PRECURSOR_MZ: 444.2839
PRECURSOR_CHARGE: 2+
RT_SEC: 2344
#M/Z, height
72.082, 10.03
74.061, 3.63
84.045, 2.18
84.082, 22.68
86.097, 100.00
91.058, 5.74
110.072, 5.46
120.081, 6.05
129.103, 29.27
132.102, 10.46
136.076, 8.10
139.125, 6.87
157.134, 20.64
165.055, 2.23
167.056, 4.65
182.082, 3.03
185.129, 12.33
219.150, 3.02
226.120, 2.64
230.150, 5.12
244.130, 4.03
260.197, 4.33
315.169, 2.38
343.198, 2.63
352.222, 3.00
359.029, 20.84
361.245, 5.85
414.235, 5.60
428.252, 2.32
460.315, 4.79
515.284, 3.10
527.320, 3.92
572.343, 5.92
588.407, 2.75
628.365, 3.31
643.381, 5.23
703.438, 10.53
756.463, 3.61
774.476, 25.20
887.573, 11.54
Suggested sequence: LADKVTKL (prob. 0.99)
Elemental formula: C40H74N10O12 | Theoretical neutral mass: 886.5488 Da | Mass error: +5.0 ppm | Explained intensity: 68% | Backbone bonds with an ion: 7 of 7 | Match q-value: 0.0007 | Source protein: Myosin-9 (MYH9, P35579) | Residues: 1271-1278 | Taxon: Homo sapiens | Neutral mass: 886.553 Da | Residues whose order the peaks leave open: none
Labelled peaks:
- 132.10: y1
- 260.20: y2
- 361.25: y3
- 460.32: y4
- 588.41: y5
- 703.44: y6
- 352.22: y6^2
- 774.48: y7
- 185.13: b2
- 428.25: b4
- 527.32: b5
- 628.37: b6
- 756.46: b7
- 157.13: a2
- 230.15: internal TK
- 244.13: internal DK
- 315.17: internal ADK
- 343.20: internal DKV
- 414.24: internal ADKV
- 72.08: Imm-V
- 74.06: Imm-T
- 84.08: Imm-K-NH3
- 86.10: Imm-L/I

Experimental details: The biological material was derived from Homo sapiens. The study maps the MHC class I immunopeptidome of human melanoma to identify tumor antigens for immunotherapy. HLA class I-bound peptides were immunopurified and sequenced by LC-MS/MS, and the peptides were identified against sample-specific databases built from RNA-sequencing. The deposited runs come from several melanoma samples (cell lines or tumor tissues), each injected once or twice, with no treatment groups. Conditions of this sample: extract: MHC class I immunoprecipitated peptides. The samples were not digested with a protease. The measurements were made on orbitrap.